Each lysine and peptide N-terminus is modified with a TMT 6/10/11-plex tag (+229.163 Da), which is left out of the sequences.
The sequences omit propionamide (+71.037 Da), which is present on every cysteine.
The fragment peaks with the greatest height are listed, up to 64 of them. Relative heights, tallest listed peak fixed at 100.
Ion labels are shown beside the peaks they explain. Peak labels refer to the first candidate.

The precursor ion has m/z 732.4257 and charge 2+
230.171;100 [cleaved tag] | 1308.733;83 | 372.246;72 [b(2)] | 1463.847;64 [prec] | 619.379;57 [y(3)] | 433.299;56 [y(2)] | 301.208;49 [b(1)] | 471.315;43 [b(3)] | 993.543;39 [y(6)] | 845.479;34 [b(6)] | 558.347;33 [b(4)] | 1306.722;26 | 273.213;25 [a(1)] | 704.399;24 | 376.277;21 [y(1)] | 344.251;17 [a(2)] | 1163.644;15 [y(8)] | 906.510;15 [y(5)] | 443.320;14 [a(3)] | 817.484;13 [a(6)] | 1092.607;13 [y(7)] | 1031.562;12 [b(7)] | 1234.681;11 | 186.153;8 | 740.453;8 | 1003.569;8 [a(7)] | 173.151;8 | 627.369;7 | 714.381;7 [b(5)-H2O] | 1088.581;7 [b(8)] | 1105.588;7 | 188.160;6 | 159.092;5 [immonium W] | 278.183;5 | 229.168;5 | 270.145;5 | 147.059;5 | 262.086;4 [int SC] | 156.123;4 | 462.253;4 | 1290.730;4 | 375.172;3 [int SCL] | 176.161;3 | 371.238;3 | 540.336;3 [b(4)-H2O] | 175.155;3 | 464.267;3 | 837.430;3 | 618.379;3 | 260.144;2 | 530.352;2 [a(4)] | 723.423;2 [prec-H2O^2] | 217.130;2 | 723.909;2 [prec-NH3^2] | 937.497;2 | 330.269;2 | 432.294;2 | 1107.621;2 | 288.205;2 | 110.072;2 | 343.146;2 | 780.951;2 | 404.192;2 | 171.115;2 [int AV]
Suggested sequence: AAVSCLWGK 99%
Formula: C61[13C]8H112N14[15N]2O16S; Calculated mass: 1462.8372 Da; Precursor mass error: -0.2 ppm; Share of listed intensity explained: 74%; Cleavages seen: 7 of 8; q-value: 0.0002; Stretches of unproven order: C5-L6

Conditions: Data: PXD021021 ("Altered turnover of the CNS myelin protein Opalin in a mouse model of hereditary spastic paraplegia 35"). The sample was obtained from Mus musculus. Conditions of this sample: material: brain myelin; mixed conditions: wild type and FA2H knockout at 6, 13 and 17 months. Proteolytic enzyme: trypsin. Instrument | LTQ Orbitrap Velos. Note that fragments of known charge are reported as if singly charged.